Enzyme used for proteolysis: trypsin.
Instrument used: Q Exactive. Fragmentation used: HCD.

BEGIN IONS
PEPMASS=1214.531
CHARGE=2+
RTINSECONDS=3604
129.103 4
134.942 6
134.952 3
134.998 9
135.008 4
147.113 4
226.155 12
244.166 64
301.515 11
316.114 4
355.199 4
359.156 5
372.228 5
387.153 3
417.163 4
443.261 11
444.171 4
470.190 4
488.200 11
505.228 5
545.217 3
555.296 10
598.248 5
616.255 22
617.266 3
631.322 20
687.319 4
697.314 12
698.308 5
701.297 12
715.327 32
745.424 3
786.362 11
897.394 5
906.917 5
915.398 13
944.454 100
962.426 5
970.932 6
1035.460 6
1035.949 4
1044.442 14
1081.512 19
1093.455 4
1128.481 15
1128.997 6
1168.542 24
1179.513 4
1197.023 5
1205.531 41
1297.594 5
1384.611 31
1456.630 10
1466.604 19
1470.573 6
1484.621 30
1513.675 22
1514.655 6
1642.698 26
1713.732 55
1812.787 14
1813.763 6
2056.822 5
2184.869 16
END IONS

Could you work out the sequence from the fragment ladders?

Precursor (2+) at m/z 1214.531: neutral mass 2427.047 Da.

y series, read from the C-terminus, starting from water plus a proton (19.018):
y1 147.113: +128.095 = K
y2 244.166: +97.053 = P
y3 372.228: +128.062 = Q
y4 443.261: +71.033 = A
y6 631.322: +188.061 = perhaps G + M, or S + T (order unknown)
y ion 944.454: +313.132 = a gap, left open
y ion 1081.512: +137.058 = H
y ion 1168.542: +87.030 = S
y ion 1297.594: +129.052 = E
y ion 1384.611: +87.017 = S
y ion 1642.698: +258.087 = possibly E + E
y ion 1713.732: +71.034 = A
y ion 1812.787: +99.055 = V
Last y ion to MH+: 615.27 = a gap, left open

The b ladder begins at 1.007 (a proton) and is read from the N-terminus:
b ion 359.156: +358.149 = a gap, left open
b ion 488.200: +129.044 = E
b ion 616.255: +128.055 = Q
b ion 715.327: +99.072 = V
b ion 786.362: +71.035 = A
b ion 915.398: +129.036 = E
b ion 1044.442: +129.044 = E
b ion 1484.621: +440.179 = a gap, left open

That gives [358.149]EQVAEESESH[313.132][188.061]AQPK; these steps do not settle the rest.

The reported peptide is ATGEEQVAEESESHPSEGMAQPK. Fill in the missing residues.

358.149 Da is ATGE, whose residues add up to 358.149.
313.132 Da is PSE, whose residues add up to 313.127.
188.061 Da is GM, whose residues add up to 188.062.
Total: 2427.050 Da calculated, 2427.047 Da from the precursor.

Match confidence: 99%
Ions assigned: [(944.454, "y9"), (244.166, "y2"), (1713.732, "y16"), (1205.531, "parent-18^2+"), (715.327, "b7"), (1384.611, "y13"), (1484.621, "b14"), (1642.698, "y15"), (1168.542, "y11"), (616.255, "b6"), (1513.675, "y14"), (631.322, "y6"), (1466.604, "b14-18"), (1081.512, "y10"), (2184.869, "b21"), (1128.481, "y21^2+"), (1812.787, "y17"), (1044.442, "b10"), (915.398, "b9"), (697.314, "b7-18"), (226.155, "y2-18"), (488.200, "b5"), (786.362, "b8"), (443.261, "y4"), (970.932, "y18^2+"), (1035.460, "y19^2+"), (372.228, "y3"), (359.156, "b4"), (698.308, "b7-17"), (962.426, "y18-17^2+"), (897.394, "b9-18"), (598.248, "b6-18"), (906.917, "y17^2+"), (2056.822, "b20"), (1297.594, "y12"), (316.114, "int(GEE)"), (147.113, "y1"), (355.199, "y3-17"), (129.103, "y1-18"), (470.190, "b5-18"), (444.171, "int(GEEQ)"), (417.163, "int(TGEE)"), (387.153, "int(EEQ)")]